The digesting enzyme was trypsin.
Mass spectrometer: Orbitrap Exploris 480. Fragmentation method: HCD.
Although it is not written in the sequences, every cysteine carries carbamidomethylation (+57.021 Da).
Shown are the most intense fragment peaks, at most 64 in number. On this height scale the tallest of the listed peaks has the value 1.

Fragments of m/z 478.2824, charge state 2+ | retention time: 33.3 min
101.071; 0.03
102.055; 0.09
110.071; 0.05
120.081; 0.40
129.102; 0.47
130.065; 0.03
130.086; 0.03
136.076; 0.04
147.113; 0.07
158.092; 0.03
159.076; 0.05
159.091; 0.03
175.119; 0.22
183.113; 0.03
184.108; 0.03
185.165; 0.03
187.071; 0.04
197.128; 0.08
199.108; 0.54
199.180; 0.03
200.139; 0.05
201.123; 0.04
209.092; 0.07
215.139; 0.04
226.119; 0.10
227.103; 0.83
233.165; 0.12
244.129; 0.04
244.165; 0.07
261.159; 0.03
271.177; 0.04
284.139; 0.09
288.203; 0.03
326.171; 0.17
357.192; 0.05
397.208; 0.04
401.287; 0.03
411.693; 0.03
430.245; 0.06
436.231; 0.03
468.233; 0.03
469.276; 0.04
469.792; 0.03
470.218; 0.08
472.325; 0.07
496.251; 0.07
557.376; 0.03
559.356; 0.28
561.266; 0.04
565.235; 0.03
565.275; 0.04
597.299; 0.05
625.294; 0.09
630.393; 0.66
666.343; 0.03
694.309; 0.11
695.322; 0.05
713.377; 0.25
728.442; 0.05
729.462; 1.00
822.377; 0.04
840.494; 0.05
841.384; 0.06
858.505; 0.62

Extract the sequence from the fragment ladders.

The neutral mass is 954.550 Da for the 2+ precursor at m/z 478.2824.

Stepping through the y ions from the C-terminus, beginning from water plus a proton (19.018):
y1 175.119: +156.101 = R
y2 288.203: +113.084 = L/I
y3 401.287: +113.084 = L/I
y4 472.325: +71.038 = A
y5 559.356: +87.031 = S
y6 630.393: +71.037 = A
y7 729.462: +99.069 = V
y8 858.505: +129.043 = E
The last y ion falls 97.05 short of MH+, which corresponds to P

From a start of one proton (1.007), the b ions read from the N-terminal end:
b2 227.103: +226.096 = a gap (could be E + P, in either order)
b3 326.171: +99.068 = V
b4 397.208: +71.037 = A

It matches PEVASALLR, which is 954.550 Da by calculation. Caveat: nothing in these steps tells L from I.

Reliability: 99%
What each peak is: 102.055 imm(E); 158.092 y_1-NH3; 159.076 internal AS; 175.119 y_1; 199.108 a_2; 209.092 b_2-H2O; 227.103 b_2; 271.177 y_2-NH3; 288.203 y_2; 326.171 b_3; 397.208 b_4; 401.287 y_3; 469.276 parent-H2O^2; 472.325 y_4; 559.356 y_5; 630.393 y_6; 729.462 y_7; 840.494 y_8-H2O; 858.505 y_8